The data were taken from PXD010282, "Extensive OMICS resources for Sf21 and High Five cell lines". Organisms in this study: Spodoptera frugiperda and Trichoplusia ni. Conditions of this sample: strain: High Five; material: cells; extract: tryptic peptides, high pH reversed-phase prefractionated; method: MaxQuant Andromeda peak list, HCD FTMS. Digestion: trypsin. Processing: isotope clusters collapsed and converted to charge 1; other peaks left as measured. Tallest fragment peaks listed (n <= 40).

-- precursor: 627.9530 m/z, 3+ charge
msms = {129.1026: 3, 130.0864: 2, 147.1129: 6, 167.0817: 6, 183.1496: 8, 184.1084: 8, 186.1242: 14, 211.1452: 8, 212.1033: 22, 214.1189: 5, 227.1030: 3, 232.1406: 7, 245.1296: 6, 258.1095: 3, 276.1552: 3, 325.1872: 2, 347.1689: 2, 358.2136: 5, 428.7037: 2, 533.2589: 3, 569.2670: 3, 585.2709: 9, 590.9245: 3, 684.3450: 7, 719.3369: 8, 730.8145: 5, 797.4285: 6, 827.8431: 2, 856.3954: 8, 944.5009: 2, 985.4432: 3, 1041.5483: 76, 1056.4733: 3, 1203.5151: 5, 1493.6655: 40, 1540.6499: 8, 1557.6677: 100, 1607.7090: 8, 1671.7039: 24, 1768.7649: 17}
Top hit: LPNPEQM(+15.99)AEHWEQEK - almost certain
PTMs: oxidation on M7 | Molecular formula: C81H120N22O28S | Backbone bonds with an ion: 12 of 14 | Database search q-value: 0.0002 | From protein: Flavin-containing monooxygenase (LOC113494838, A0A7E5VLR0) | Organism: Trichoplusia ni | Measured neutral mass: 1880.837 Da | Residues the ladder does not order: E5-Q6, E12-Q13
Labelled peaks: y1-H2O+ (129.1026) | y1-NH3+ (130.0864) | y1+ (147.1129) | a2+ (183.1496) | int. PN-CO (184.1084) | b2+ (211.1452) | int. PN (212.1033) | int. PE (227.1030) | int. EQ (258.1095) | y2+ (276.1552) | b3+ (325.1872) | y6++ (428.7037) | y4+ (533.2589) | y5+ (719.3369) | y11++ (730.8145) | y13-NH3++ (827.8431) | y6+ (856.3954) | y7+ (985.4432) | y8+ (1056.4733) | y9+ (1203.5151) | y12-CH4SO+ (1493.6655) | y12-NH3+ (1540.6499) | y12+ (1557.6677) | y13-CH4SO+ (1607.7090) | y13+ (1671.7039) | y14+ (1768.7649)